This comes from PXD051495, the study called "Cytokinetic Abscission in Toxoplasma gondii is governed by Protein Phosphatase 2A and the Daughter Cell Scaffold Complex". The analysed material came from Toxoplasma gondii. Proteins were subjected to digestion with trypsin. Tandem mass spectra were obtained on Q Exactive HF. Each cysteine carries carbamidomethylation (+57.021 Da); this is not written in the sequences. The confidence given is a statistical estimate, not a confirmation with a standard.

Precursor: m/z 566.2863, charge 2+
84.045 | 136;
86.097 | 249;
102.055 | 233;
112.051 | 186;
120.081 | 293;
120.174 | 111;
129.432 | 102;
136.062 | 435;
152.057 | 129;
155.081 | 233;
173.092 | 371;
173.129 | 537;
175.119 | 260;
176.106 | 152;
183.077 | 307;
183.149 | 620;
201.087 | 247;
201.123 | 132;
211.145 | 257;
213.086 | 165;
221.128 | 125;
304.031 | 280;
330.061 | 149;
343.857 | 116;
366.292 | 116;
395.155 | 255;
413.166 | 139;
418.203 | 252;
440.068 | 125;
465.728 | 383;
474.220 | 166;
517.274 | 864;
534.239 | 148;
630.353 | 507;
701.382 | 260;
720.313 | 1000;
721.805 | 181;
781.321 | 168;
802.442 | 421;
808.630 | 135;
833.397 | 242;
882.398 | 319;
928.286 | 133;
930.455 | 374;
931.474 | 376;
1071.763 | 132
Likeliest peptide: EAETAIVQDR (almost certain, 99%)
Mods: none | Matched intensity: 37% | Backbone bonds with an ion: 7 of 9 | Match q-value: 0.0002 | Protein match: MIF4G-like type 2 domain-containing protein (TGME49_249610, S8G0Q1) | Location: 175-184 | Species: Toxoplasma gondii | Precursor neutral mass: 1130.558 Da | Residues whose order the peaks leave open: E1-A2, Q8-D9
Peak annotations: {"175.119": "y1", "418.203": "y3", "517.274": "y4", "630.353": "y5", "701.382": "y6", "802.442": "y7", "931.474": "y8", "201.087": "b2", "183.077": "b2-H2O", "413.166": "b4-H2O", "102.055": "a1", "173.092": "a2", "84.045": "imm(E-H2O)", "86.097": "imm(L/I)"}